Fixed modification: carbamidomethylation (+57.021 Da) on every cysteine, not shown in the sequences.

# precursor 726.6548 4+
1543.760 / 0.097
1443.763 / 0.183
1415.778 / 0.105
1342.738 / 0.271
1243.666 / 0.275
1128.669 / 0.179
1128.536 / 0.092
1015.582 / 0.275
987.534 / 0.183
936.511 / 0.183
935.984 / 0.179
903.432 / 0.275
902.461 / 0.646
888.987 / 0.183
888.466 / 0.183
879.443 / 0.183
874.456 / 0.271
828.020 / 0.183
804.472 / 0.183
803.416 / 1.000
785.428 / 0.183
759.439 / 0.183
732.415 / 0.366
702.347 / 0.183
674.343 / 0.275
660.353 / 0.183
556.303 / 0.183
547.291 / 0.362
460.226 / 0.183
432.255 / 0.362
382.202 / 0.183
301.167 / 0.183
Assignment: TSDRLETVILDVTKTESIVAATQWVK
How sure: good
Lower-ranked matches: -
Error: +8.6 ppm
Intensity explained: 64%
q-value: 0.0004
Observed mass: 2902.590 Da
Residues the ladder does not order: T1-R4, L5-E6, K14-A20, A21-Q23, W24-K26
Peak labels:
* 432.255 = y3
* 460.226 = b4
* 556.303 = b10-NH3^2+
* 702.347 = b6
* 732.415 = y6
* 785.428 = y7-H2O
* 803.416 = b7
* 879.443 = y16-H2O^2+
* 888.466 = y16^2+
* 902.461 = b8
* 935.984 = b17-H2O^2+
* 936.511 = b17-NH3^2+
* 1015.582 = b9
* 1128.669 = b10
* 1243.666 = b11
* 1342.738 = b12
* 1415.778 = a13
* 1443.763 = b13

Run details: The protease here was trypsin.